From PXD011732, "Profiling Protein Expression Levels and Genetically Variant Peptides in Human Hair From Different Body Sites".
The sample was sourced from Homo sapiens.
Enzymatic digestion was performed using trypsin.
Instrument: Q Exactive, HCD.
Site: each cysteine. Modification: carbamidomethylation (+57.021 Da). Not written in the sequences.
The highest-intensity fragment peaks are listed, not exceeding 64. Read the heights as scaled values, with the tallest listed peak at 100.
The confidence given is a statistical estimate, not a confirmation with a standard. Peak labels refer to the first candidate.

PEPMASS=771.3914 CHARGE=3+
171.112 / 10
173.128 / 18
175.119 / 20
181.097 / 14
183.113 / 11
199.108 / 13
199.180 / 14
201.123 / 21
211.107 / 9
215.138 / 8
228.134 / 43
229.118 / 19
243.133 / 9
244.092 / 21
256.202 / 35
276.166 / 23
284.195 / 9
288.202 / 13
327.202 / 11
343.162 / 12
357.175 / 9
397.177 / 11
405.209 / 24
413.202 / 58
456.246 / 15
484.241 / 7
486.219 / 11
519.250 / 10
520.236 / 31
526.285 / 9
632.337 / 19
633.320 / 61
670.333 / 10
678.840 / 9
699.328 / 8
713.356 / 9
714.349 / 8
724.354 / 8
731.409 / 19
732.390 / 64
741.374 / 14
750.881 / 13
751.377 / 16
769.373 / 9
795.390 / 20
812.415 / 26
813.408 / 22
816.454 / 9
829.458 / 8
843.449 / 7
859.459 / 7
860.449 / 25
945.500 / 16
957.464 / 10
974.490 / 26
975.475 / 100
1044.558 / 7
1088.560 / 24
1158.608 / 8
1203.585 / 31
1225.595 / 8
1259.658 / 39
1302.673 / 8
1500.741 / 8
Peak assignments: 171.112 (PT-CO internal) | 173.128 (TV-CO internal) | 175.119 (y1) | 181.097 (PT-H2O internal) | 183.113 (TV-H2O internal) | 199.108 (PT internal) | 201.123 (TV internal) | 211.107 (b2-NH3) | 228.134 (b2) | 229.118 (VE internal) | 244.092 (N[Deamidated]Q internal) | 276.166 (y2) | 327.202 (b3) | 343.162 (NVE internal) | 357.175 (LN[Deamidated]Q internal) | 405.209 (y3) | 413.202 (PTVD internal) | 456.246 (b4) | 520.236 (y4) | 526.285 (PTVDL internal) | 633.320 (y5) | 670.333 (b6) | 724.354 (b7-NH3) | 732.390 (y6) | 741.374 (b7) | 750.881 (y13^2) | 751.377 (y13^2 iso1) | 795.390 (b8-NH3) | 812.415 (b8) | 813.408 (y15-NH3^2) | 860.449 (y7) | 957.464 (y8-H2O) | 975.475 (y8) | 1088.560 (y9) | 1203.585 (y10) | 1500.741 (y13)
Best match: LNVEVDAAPTVDLN[Deamidated]QVLN[Deamidated]ETR
Match confidence: fairly confident, 95%
PTMs: deamidation on N14 and deamidation on N18
Elemental formula: C98H162N26O38
Error: -0.8 ppm
Matched intensity: 71%
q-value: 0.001
Protein match: Keratin, type I cuticular Ha3-I (KRT33A, O76009)
Residues: 209-229
Species: Homo sapiens
Measured neutral mass: 2311.152 Da